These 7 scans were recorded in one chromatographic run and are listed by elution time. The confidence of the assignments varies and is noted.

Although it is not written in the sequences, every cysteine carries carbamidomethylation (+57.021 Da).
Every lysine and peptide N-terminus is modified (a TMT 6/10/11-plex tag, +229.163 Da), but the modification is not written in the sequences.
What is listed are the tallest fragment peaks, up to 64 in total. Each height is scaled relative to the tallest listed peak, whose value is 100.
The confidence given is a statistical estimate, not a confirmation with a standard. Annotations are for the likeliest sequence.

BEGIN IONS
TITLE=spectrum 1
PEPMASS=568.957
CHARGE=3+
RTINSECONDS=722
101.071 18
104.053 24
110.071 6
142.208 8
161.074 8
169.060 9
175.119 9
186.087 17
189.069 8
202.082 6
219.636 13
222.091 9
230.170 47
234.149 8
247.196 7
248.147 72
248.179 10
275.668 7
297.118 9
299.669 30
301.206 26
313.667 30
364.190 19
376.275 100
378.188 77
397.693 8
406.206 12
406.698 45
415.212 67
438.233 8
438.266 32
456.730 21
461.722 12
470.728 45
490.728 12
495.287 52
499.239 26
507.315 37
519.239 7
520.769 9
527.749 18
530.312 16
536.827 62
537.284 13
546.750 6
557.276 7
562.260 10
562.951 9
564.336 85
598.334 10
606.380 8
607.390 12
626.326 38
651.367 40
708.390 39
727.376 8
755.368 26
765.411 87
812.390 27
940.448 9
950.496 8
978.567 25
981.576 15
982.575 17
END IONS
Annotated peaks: 376.28 is y1 | 507.32 is y2 | 564.34 is y3 | 651.37 is y4 | 708.39 is y5 | 765.41 is y6 | 950.50 is y8 | 301.21 is b1 | 438.27 is b2 | 219.64 is b2++ | 495.29 is b3 | 248.15 is b3++ | 626.33 is b4 | 313.67 is b4++ | 755.37 is b5 | 378.19 is b5++ | 812.39 is b6 | 406.70 is b6++ | 940.45 is b7 | 470.73 is b7++ | 499.24 is b8++ | 527.75 is b9++ | 438.23 is y7-H2O++ | 397.69 is b6-H2O++ | 461.72 is b7-H2O++ | 490.73 is b8-NH3++ | 519.24 is b9-NH3++ | 562.26 is b10-H2O++ | 598.33 is a4 | 727.38 is a5 | 562.95 is parent-H2O+++ | 161.07 is int GM-CO | 186.09 is int GQ | 189.07 is int GM | 202.08 is int GGS | 101.07 is Q immonium | 104.05 is M immonium | 110.07 is H immonium | 230.17 is whole tag
Rank 1: AHGMEGQGGSGMK
Assignment confidence: high
Neutral mass: 1703.849 Da

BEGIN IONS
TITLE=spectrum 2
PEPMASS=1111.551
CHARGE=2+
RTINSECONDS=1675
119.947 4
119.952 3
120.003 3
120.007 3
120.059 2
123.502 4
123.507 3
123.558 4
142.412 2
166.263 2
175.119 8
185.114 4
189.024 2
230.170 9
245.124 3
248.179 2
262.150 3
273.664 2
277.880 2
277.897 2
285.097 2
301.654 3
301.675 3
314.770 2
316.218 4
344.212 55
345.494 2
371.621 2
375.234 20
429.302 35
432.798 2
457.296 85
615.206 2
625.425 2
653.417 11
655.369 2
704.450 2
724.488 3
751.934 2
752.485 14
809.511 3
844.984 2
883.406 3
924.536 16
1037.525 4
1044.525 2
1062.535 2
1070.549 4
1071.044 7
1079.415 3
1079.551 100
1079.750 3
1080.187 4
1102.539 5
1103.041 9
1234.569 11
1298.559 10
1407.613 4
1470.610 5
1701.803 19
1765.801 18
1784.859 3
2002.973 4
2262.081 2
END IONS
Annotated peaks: 175.12 is y1 | 262.15 is y2 | 375.23 is y3 | 1298.56 is y12 | 1470.61 is y14 | 1765.80 is y17 | 883.41 is y17++ | 344.21 is b1 | 457.30 is b2 | 653.42 is b4 | 752.49 is b5 | 809.51 is b6 | 924.54 is b7 | 245.12 is y2-NH3 | 1234.57 is y12-CH4SO | 1701.80 is y17-CH4SO | 316.22 is a1 | 429.30 is a2 | 625.43 is a4 | 724.49 is a5 | 1079.55 is parent-CH4SO++ | 1102.54 is parent-H2O++ | 1103.04 is parent-NH3++ | 230.17 is whole tag
Rank 1: NIPVVGDSQSSSQM[+15.9949]GDISR
Assignment confidence: high
Neutral mass: 2221.087 Da

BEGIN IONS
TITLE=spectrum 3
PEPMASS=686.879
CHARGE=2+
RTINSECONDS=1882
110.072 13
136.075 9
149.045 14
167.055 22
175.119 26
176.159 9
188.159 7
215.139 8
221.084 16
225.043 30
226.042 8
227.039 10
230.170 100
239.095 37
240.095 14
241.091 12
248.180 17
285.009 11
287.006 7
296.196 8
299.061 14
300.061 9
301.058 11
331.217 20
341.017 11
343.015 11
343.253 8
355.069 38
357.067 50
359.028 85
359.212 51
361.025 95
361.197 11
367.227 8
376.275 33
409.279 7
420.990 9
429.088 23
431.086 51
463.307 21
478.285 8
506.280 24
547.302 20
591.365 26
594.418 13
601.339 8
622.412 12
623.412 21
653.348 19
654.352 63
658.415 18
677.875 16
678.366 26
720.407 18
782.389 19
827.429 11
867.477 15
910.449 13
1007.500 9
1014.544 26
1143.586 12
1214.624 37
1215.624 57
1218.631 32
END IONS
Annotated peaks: 376.28 is y1 | 463.31 is y2 | 591.37 is y3 | 720.41 is y4 | 867.48 is y5 | 1014.54 is y6 | 359.21 is b1 | 506.28 is b2 | 653.35 is b3 | 782.39 is b4 | 910.45 is b5 | 331.22 is a1 | 478.29 is a2 | 677.88 is parent-H2O++ | 678.37 is parent-NH3++ | 230.17 is whole tag
Rank 1: EFFEQSK
Assignment confidence: high
Neutral mass: 1371.743 Da

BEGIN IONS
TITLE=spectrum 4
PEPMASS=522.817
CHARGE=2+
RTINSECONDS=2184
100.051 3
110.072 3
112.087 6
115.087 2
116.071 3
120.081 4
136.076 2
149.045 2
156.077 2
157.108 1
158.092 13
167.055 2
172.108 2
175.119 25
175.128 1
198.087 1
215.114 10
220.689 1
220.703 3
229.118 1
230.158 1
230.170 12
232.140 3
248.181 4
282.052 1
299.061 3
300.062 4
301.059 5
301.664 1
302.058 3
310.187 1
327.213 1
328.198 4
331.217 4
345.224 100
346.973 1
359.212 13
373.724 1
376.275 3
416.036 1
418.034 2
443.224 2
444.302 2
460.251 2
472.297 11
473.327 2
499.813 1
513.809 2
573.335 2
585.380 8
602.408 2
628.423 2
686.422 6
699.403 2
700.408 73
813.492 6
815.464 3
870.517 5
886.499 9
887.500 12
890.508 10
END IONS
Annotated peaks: 175.12 is y1 | 232.14 is y2 | 345.22 is y3 | 460.25 is y4 | 573.34 is y5 | 686.42 is y6 | 359.21 is b1 | 472.30 is b2 | 585.38 is b3 | 700.41 is b4 | 813.49 is b5 | 870.52 is b6 | 157.11 is y1-H2O | 158.09 is y1-NH3 | 215.11 is y2-NH3 | 327.21 is y3-H2O | 328.20 is y3-NH3 | 443.22 is y4-NH3 | 331.22 is a1 | 444.30 is a2 | 513.81 is parent-H2O++ | 229.12 is int ID | 112.09 is R-NH3 immonium | 230.17 is whole tag
Rank 1: EIIDLGR
Assignment confidence: medium
Other contenders: ELLDLGR [very low]
Mass alone cannot separate the I and L versions.
Neutral mass: 1043.619 Da

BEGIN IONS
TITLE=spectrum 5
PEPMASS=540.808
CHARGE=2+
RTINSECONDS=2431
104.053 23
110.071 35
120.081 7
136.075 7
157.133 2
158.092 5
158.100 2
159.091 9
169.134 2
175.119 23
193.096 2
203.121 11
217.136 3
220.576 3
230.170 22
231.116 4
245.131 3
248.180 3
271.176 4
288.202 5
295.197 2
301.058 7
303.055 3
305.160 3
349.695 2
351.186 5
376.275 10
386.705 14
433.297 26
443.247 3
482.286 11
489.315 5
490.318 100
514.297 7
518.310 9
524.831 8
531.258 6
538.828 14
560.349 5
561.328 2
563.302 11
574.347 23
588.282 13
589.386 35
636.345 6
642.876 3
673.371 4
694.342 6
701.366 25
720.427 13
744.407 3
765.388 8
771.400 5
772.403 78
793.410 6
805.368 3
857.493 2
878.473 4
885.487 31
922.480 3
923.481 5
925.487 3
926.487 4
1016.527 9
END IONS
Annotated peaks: 175.12 is y1 | 288.20 is y2 | 518.31 is y4 | 563.30 is b3 | 694.34 is b4 | 793.41 is b5 | 158.09 is y1-NH3 | 271.18 is y2-NH3 | 104.05 is M immonium | 120.08 is F immonium | 230.17 is whole tag
Rank 1: FADMVLR
Assignment confidence: fairly high
Neutral mass: 1079.601 Da

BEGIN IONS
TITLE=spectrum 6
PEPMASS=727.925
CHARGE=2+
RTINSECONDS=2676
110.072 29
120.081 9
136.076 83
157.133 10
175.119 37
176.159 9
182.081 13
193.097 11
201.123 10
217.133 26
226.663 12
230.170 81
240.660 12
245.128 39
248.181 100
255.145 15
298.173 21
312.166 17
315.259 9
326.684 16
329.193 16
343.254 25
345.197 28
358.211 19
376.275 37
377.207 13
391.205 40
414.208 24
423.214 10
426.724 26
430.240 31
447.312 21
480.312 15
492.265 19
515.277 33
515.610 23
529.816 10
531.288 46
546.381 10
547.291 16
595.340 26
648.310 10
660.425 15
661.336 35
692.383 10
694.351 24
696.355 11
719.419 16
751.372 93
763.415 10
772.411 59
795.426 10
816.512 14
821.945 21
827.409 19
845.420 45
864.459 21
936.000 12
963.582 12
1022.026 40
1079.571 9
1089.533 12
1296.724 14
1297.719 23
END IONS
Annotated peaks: 376.28 is y1 | 447.31 is y2 | 546.38 is y3 | 660.43 is y4 | 816.51 is y6 | 963.58 is y7 | 345.20 is b1 | 492.27 is b2 | 696.36 is b4 | 795.43 is b5 | 1079.57 is b8 | 120.08 is F immonium | 230.17 is whole tag
Rank 1: DFFGVNVAK
Assignment confidence: fairly high
Neutral mass: 1453.835 Da

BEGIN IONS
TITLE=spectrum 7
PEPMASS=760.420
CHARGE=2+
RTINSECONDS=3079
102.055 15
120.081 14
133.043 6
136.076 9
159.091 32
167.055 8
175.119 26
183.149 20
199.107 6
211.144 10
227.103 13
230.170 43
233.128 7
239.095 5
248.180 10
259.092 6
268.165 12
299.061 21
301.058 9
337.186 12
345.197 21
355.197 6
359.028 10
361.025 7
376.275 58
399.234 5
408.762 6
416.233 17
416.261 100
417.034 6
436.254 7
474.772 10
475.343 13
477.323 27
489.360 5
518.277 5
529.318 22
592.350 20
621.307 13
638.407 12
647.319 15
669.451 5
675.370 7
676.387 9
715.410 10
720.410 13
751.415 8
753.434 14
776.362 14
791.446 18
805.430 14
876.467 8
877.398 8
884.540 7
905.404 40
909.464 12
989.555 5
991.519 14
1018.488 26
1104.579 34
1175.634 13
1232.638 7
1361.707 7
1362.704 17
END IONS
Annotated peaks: 175.12 is y1 | 416.26 is y4 | 715.41 is y7 | 991.52 is y9 | 345.20 is b1 | 416.23 is b2 | 529.32 is b3 | 676.39 is b4 | 805.43 is b5 | 876.47 is b6 | 989.56 is b7 | 1104.58 is b8 | 1232.64 is b10 | 399.23 is y4-NH3 | 751.42 is parent-H2O++ | 102.06 is E immonium | 120.08 is F immonium | 230.17 is whole tag
Rank 1: DAIFEALDAGIR
Assignment confidence: high
Neutral mass: 1518.825 Da
Probably mixed in: SSGGEEELPIGSVVMATGWQAQDTK (4+, m/z 759.64): 376.28 is y1 | 477.32 is y2 | 518.28 is b4 | 592.35 is y3 | 647.32 is b5 | 720.41 is y4 | 776.36 is b6 | 791.45 is y5 | 905.40 is b7 | 1018.49 is b8

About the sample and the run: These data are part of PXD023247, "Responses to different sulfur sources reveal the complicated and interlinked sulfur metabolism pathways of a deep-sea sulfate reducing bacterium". Sample organism: Oceanidesulfovibrio marinus. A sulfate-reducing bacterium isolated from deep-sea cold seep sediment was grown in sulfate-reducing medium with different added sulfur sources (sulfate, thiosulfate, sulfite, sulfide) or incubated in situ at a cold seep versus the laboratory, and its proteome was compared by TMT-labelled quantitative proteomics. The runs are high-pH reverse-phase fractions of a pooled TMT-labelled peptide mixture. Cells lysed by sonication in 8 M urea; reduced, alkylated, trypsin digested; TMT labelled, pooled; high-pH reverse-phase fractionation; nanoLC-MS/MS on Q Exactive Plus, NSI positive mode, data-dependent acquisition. Conditions of this sample: run type: fraction series; strain: CS1; material: cells. The sample was digested using trypsin. Spectra were recorded on Q Exactive Plus using HCD fragmentation.